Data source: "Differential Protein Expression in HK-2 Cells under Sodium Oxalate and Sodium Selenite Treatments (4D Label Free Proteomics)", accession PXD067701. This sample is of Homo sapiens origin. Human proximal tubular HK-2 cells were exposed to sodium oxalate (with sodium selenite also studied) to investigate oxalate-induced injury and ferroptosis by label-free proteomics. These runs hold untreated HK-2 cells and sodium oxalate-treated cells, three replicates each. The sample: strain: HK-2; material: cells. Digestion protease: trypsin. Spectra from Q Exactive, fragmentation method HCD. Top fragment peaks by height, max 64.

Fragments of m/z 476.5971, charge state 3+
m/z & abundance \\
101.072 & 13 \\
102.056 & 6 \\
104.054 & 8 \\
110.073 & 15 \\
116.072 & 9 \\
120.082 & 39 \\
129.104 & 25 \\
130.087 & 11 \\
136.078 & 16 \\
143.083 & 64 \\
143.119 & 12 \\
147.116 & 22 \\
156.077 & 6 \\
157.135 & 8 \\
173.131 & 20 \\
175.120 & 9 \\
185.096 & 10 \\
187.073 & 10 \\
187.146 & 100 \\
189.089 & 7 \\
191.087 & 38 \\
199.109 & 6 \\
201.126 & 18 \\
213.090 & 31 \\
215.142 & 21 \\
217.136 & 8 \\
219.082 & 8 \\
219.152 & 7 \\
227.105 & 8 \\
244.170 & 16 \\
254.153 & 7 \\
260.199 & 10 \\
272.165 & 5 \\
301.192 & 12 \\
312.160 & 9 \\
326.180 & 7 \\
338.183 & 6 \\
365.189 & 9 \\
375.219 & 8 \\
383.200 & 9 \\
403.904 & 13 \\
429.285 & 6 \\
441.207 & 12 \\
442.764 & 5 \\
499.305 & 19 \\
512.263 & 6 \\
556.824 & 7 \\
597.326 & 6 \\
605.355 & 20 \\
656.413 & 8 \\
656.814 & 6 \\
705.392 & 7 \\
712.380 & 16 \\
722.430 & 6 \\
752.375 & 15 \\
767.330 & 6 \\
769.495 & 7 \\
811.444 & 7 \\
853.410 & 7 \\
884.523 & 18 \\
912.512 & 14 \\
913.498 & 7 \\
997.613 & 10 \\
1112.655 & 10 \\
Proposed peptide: SMPDIDLNLKGPK
Estimated confidence: 50%
Competing matches: SMPDLDLNLKGPK (prob. 50%)
Measured neutral mass: 1426.769 Da
Matched peaks (best match): 147.116 = y1, 244.170 = y2, 301.192 = y3, 429.285 = y4, 215.142 = y4^2, 656.413 = y6, 769.495 = y7, 884.523 = y8, 442.764 = y8^2, 997.613 = y9, 499.305 = y9^2, 1112.655 = y10, 556.824 = y10^2, 605.355 = y11^2, 403.904 = y11^3, 219.082 = b2, 129.104 = y1-H2O, 130.087 = y1-NH3, 191.087 = a2, 104.054 = immonium M